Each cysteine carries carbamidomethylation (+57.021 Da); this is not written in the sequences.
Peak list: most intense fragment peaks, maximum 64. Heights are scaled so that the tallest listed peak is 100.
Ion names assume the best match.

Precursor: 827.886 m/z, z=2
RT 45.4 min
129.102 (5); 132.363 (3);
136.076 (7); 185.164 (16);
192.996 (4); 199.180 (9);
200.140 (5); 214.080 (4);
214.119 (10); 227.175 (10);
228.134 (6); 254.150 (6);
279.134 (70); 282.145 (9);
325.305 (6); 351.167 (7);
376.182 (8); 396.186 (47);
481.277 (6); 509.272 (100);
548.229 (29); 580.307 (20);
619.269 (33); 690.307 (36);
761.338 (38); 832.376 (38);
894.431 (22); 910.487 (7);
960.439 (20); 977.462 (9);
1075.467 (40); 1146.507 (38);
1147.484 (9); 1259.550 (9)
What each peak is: 376.182 [y_3 +NDK], 548.229 [y_5 +GD], 619.269 [y_6 +A], 690.307 [y_7 +A], 761.338 [y_8 +A], 832.376 [y_9 +A], 960.439 [y_10 +Q], 1075.467 [y_11 +D], 1146.507 [y_12 +A], 282.145 [b_3 +(pyro)-QAV], 396.186 [b_4 +N], 509.272 [b_5 +L], 580.307 [b_6 +A], 894.431 [b_9 +DQA], 129.102 [y_1-H2O], 254.150 [a_3], 481.277 [a_5], 200.140 [int. NL-CO], 214.119 [int. VN], 228.134 [int. NL]
What it could be:
1) (pyro)-QAVNLADQAAAAGDNDK (prob. 99%)
Elemental formula: C67H107N21O28; Intensity explained: 75%; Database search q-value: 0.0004; Precursor neutral mass: 1653.757 Da

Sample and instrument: The sample was digested using trypsin. MS instrument: Q Exactive | fragmentation: HCD.